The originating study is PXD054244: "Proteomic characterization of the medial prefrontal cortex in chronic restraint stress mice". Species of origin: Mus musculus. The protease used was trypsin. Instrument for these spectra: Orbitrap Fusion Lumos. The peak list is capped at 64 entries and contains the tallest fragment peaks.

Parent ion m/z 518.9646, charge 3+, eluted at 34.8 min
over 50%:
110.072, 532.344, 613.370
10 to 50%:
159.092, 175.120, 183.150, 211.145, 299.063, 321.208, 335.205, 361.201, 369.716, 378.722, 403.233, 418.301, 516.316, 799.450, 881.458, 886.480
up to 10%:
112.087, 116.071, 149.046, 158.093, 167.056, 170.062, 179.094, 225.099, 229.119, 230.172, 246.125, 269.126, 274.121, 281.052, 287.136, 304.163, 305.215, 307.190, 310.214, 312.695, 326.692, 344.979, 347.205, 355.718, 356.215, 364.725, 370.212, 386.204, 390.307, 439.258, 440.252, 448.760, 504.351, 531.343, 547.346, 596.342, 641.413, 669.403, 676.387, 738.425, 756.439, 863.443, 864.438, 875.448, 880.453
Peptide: [+304.2071]-LNHSWPIVER (confidence 0.99)
PTMs: a TMTpro tag on the N-terminus
Chemical formula: C65[13C]7H112N18[15N]2O18
Calculated monoisotopic mass: 1553.8639 Da
Precursor error: +5.2 ppm
Matched intensity: 76%
Cleavages seen: 9 of 9
Protein match: SURP and G-patch domain-containing protein 2 (Sugp2, Q8CH09)
Protein positions: 623-632
Protein's organism: Mus musculus
Measured neutral mass: 1553.872 Da
Stretches of unproven order: none
Fragment annotation: 110.07: H immonium, 112.09: R-NH3 immonium, 158.09: y1-NH3, 159.09: W immonium, 175.12: y1, 183.15: PI-CO internal, 211.15: PI internal, 225.10: HS internal, 229.12: VE internal, 246.13: SW-CO internal, 274.12: SW internal, 287.14: y2-NH3, 304.16: y2, 305.22: cleaved tag, 307.19: y5 2+, 310.21: PIV internal, 326.69: b3-NH3 2+, 335.21: b3 2+, 369.72: b4-H2O 2+, 370.21: b4-NH3 2+, 378.72: b4 2+, 386.20: y3-NH3, 390.31: a1, 403.23: y3, 418.30: b1, 439.26: PIVE internal, 504.35: a2, 516.32: y4, 532.34: b2, 596.34: y5-NH3, 613.37: y5, 641.41: a3, 669.40: b3, 738.43: b4-H2O, 756.44: b4, 799.45: y6, 886.48: y7